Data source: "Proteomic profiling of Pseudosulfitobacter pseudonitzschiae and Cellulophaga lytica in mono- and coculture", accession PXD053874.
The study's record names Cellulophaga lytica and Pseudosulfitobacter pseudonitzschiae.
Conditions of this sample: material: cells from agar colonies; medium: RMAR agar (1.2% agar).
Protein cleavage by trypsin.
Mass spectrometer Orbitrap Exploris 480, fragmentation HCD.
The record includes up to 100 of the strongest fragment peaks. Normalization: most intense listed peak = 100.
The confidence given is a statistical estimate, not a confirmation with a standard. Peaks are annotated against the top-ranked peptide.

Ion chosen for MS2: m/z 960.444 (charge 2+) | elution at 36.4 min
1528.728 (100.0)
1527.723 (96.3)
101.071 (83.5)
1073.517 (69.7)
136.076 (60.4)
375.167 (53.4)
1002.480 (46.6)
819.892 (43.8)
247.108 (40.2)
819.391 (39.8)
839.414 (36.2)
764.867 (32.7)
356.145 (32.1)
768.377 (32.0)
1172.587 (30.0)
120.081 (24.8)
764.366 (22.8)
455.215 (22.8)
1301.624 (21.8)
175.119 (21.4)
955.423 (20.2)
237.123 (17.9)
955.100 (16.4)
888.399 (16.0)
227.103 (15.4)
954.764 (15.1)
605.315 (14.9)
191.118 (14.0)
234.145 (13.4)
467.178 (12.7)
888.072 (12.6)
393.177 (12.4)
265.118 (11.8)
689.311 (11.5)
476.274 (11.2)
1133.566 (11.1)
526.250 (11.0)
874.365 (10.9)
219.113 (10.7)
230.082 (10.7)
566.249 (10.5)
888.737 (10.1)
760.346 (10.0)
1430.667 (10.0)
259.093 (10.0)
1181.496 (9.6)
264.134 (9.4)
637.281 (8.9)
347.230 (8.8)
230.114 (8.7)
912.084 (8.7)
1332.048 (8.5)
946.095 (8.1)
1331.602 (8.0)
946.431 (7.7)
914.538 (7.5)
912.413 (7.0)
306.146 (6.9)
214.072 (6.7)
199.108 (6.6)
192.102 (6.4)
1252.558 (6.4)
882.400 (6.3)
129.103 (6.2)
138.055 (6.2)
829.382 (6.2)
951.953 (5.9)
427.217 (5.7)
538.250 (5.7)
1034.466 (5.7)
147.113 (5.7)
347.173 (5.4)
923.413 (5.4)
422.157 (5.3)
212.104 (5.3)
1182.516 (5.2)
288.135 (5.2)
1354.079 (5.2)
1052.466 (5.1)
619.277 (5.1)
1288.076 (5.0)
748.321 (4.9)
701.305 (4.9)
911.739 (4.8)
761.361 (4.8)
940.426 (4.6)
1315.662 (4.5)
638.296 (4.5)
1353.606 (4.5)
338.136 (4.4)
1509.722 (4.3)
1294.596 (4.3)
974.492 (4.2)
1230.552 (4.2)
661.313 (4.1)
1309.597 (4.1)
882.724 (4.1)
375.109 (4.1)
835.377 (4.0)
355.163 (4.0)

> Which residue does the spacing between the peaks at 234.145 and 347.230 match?
The difference is 113.085, which corresponds to leucine or isoleucine (L/I), residue mass 113.084.

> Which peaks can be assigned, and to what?
147.113 y1 +K | 234.145 y2 +S | 347.230 y3 +L | 476.274 y4 +E | 605.315 y5 +E | 768.377 y6 +Y | 839.414 y7 +A | 1002.480 y8 +Y | 1073.517 y9 +A | 1172.587 y10 +V | 1301.624 y11 +E | 1430.667 y12 +E | 1527.723 y13 +P | 764.366 y13 2+ | 265.118 b2 +YT | 393.177 b3 +Q | 619.277 b5 +PE | 748.321 b6 +E | 129.103 y1-H2O | 1509.722 y13-H2O | 819.391 y14-H2O 2+ | 247.108 b2-H2O | 375.167 b3-H2O | 829.382 b7-H2O | 237.123 a2 | 199.108 int. PE-CO | 212.104 int. TQ-H2O | 227.103 int. PE | 230.114 int. TQ | 259.093 int. EE | 306.146 int. AYA | 338.136 int. PEE-H2O | 355.163 int. QPE | 356.145 int. PEE | 422.157 int. YEE | 455.215 int. PEEV | 526.250 int. PEEVA | 689.311 int. PEEVAY | 101.071 imm. Q | 136.076 imm. Y | 764.867 y13 2+ 13C | 819.892 y14-H2O 2+ 13C | 1528.728 y13 13C

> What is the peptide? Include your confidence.
YTQPEEVAYAYEELSK, 0.90

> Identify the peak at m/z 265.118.
m/z 265.118 is assigned as b2, that is, the first 2 residues (YT), charge 1+.